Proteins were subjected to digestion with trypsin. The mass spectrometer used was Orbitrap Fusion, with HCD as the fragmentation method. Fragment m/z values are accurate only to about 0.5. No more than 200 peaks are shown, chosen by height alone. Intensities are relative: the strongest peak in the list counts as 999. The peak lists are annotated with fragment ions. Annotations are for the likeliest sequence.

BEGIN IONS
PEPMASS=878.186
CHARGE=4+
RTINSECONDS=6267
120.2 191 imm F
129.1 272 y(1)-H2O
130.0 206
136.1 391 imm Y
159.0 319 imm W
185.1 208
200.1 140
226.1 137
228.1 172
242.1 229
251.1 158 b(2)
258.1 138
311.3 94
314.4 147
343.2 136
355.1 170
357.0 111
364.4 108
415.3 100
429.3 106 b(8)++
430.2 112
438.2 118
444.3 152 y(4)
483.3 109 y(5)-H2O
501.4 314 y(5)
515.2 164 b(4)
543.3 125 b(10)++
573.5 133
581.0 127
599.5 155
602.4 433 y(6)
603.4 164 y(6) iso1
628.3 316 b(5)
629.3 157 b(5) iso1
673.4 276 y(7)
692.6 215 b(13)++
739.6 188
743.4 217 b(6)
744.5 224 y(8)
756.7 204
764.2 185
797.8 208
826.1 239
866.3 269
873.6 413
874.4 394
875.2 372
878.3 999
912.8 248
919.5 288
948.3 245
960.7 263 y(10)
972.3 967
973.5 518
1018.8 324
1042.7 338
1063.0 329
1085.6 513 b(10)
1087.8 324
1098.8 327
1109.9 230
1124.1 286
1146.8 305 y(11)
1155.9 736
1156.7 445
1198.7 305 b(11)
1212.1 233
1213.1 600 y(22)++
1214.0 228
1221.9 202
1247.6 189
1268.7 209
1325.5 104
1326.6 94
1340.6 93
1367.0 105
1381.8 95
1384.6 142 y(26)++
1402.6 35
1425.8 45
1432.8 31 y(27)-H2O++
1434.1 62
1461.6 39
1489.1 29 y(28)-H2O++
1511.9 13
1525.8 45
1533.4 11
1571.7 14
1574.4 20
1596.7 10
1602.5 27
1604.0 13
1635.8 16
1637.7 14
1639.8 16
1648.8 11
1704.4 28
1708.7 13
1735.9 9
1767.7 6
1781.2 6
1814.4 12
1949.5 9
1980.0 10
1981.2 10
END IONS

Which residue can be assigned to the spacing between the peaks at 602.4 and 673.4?
The spacing of 71.0 matches alanine (A), whose residue mass is 71.0.

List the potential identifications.
- HLYTLDGGDIINALCFSPNRYWLCAATGPSIK (prob. 0.99)